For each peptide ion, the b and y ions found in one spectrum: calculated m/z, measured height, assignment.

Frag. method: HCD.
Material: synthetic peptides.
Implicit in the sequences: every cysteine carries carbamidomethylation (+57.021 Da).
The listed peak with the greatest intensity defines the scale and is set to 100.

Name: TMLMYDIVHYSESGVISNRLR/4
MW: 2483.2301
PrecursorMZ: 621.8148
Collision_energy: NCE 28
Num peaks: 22
175.119 1 y1
233.095 31 b2
346.180 9 b3
477.220 1 b4
501.296 2 y9^2
506.599 4 y13^3
539.622 2 y14^3
565.817 2 y10^2
577.316 5 y15^3
609.333 4 y11^2
615.659 11 y16^3
670.013 44 y17^3
690.865 9 y12^2
713.693 49 y18^3
751.388 100 y19^3
759.395 18 y13^2
795.068 4 y20^3
808.929 12 y14^2
865.471 3 y15^2
922.984 8 y16^2
1004.516 14 y17^2
1070.036 2 y18^2

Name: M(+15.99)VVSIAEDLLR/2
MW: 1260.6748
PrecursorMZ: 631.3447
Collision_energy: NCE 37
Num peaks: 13
175.119 30 y1
247.111 66 b2
288.203 6 y2
346.180 50 b3
401.287 48 y3
433.212 3 b4
516.314 19 y4
645.357 13 y5
716.394 49 y6
829.478 21 y7
916.510 100 y8
1015.578 78 y9
1114.647 7 y10

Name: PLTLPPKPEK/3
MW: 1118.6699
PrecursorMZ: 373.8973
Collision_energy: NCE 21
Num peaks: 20
147.113 22 y1
187.108 1 y3^2
211.144 34 b2
276.155 2 y2
299.682 2 y5^2
312.192 26 b3
348.208 100 y6^2
373.208 79 y3
404.750 13 y7^2
425.276 59 b4
455.274 45 y8^2
487.289 11 b9^2
501.303 12 y4
511.816 66 y9^2
522.329 16 b5
598.356 61 y5
619.381 2 b6
695.409 87 y6
808.493 7 y7
909.540 2 y8